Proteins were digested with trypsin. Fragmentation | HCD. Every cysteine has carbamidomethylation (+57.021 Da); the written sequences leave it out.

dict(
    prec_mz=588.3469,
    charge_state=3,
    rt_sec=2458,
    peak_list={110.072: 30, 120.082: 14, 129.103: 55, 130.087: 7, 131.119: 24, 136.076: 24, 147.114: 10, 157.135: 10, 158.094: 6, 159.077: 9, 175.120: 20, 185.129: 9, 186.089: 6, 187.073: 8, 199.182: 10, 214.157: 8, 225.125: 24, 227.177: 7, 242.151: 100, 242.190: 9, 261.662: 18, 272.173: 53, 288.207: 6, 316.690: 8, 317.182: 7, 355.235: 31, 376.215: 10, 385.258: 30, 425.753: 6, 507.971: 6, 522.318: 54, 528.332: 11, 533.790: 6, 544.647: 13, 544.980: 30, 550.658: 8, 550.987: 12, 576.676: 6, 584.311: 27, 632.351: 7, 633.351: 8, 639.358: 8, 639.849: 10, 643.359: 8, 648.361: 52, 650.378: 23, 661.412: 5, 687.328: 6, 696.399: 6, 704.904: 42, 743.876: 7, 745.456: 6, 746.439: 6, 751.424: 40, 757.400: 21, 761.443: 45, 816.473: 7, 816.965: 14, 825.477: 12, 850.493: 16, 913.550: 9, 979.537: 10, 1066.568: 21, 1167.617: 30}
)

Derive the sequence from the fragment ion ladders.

Precursor m/z 588.3469 at 3+ works out to 1762.019 Da neutral mass.

Reading the y ions from the C-terminus, with water plus a proton (19.018) as the start:
y1 175.120: +156.102 = R
y2 272.173: +97.053 = P
y3 385.258: +113.085 = L/I
y4 522.318: +137.060 = H
y5 650.378: +128.060 = Q
y6 751.424: +101.046 = T
y7 850.493: +99.069 = V
y8 979.537: +129.044 = E
y9 1066.568: +87.031 = S
y10 1167.617: +101.049 = T
Remaining mass between the last y ion and MH+: 595.41 = a gap of unknown composition

b series, N-terminal end first, starting from the mass of a proton (1.007):
b2 242.151: +241.144 = a gap that fits L/I + Q (order open)
b3 355.235: +113.084 = L/I

From b 355.235, y 1167.617 and the neutral mass: 241.18 = a gap that fits K + L/I (order open)

Putting the steps together: <gap 241.144>L<gap 241.18>TSEVTQHLPR. This is not a full sequence. Each L may be isoleucine.

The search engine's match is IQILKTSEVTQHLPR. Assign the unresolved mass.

241.144 = IQ (calculated 241.143)
241.18 = LK (calculated 241.179)
The whole peptide comes to 1762.010 Da, against 1762.019 measured.

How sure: 99%
Peak annotations: 110.072 Imm-H, 158.094 y1-NH3, 175.120 y1, 199.182 int IL-CO, 214.157 a2, 225.125 b2-NH3, 227.177 int IL, 242.151 b2, 242.190 int LK, 261.662 y4++, 272.173 y2, 317.182 y5-NH3++, 355.235 b3, 376.215 y6++, 385.258 y3, 425.753 y7++, 522.318 y4, 533.790 y9++, 584.311 y10++, 633.351 y5-NH3, 639.358 y11-H2O++, 639.849 y11-NH3++, 648.361 y11++, 650.378 y5, 704.904 y12++, 746.439 b13++, 751.424 y6, 761.443 y13++, 816.473 y14-H2O++, 816.965 y14-NH3++, 825.477 y14++, 850.493 y7, 979.537 y8, 1066.568 y9, 1167.617 y10